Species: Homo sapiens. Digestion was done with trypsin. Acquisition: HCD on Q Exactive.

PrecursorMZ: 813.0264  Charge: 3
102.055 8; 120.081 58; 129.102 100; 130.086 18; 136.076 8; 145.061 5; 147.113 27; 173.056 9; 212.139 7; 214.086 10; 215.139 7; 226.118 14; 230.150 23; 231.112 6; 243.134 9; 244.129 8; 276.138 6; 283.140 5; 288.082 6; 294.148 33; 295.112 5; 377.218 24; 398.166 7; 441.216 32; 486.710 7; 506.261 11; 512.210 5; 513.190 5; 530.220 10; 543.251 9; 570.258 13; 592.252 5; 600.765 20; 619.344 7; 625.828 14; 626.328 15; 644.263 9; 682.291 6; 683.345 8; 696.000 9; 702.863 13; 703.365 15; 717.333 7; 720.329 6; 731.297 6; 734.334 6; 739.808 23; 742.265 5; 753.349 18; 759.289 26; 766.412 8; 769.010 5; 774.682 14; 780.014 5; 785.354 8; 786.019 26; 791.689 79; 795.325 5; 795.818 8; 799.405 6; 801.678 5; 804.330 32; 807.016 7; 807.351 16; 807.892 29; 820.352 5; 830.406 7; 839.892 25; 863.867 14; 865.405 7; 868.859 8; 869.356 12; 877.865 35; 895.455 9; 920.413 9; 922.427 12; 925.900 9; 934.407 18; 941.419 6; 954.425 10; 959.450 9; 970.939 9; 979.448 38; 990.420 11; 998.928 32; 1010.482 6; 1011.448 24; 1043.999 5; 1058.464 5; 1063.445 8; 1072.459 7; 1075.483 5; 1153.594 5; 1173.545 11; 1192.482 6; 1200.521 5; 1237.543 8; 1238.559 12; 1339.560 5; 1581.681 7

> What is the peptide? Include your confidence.
DGDKNNDGRIDYDEFLEFM[Oxidation]K
Conf.: 0.99
Alternatives: -

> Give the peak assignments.
129.102 [y1-H2O], 791.689 [prec-CH4SO 3+], 120.081 [imm F], 979.448 [y16-CH4SO 2+], 877.865 [b15 2+], 294.148 [y2], 998.928 [b17 2+], 804.330 [b14 2+], 441.216 [y3], 807.892 [y13-CH4SO 2+], 147.113 [y1], 759.289 [b7], 839.892 [y13 2+], 1011.448 [y16 2+], 377.218 [y3-CH4SO], 739.808 [b13 2+], 230.150 [y2-CH4SO], 600.765 [b11 2+], 934.407 [b16 2+], 130.086 [y1-NH3], 807.351 [prec-NH3 3+], 774.682 [y19 3+], 570.258 [y4], 922.427 [y15-CH4SO 2+], 869.356 [b15-NH3 2+], 990.420 [b17-NH3 2+], 1173.545 [y9-CH4SO], 506.261 [y4-CH4SO], 954.425 [y15 2+], 530.220 [b5], 243.134 [internal-LE], 895.455 [y7-CH4SO], 644.263 [b6], 173.056 [b2], 925.900 [b16-NH3 2+], 543.251 [b10 2+], 959.450 [y7], 136.076 [imm Y], 868.859 [b15-H2O 2+], 683.345 [y5], 1237.543 [y9], 766.412 [y6-CH4SO], 795.818 [b14-NH3 2+], 102.055 [imm E], 244.129 [internal-DK], 717.333 [y17 3+], 215.139 [internal-LE-CO], 486.710 [b9 2+], 619.344 [y5-CH4SO], 1072.459 [b18 2+], 830.406 [y6], 398.166 [b4-H2O], 807.016 [prec-H2O 3+], 276.138 [y2-H2O], 288.082 [b3], 1010.482 [y8-CH4SO], 682.291 [b12 2+], 731.297 [b13-NH3 2+], 592.252 [b11-NH3 2+], 1200.521 [b11], 742.265 [b7-NH3], 512.210 [b5-H2O], 295.112 [internal-FM[Oxidation]], 513.190 [b5-NH3], 795.325 [b14-H2O 2+], 145.061 [a2]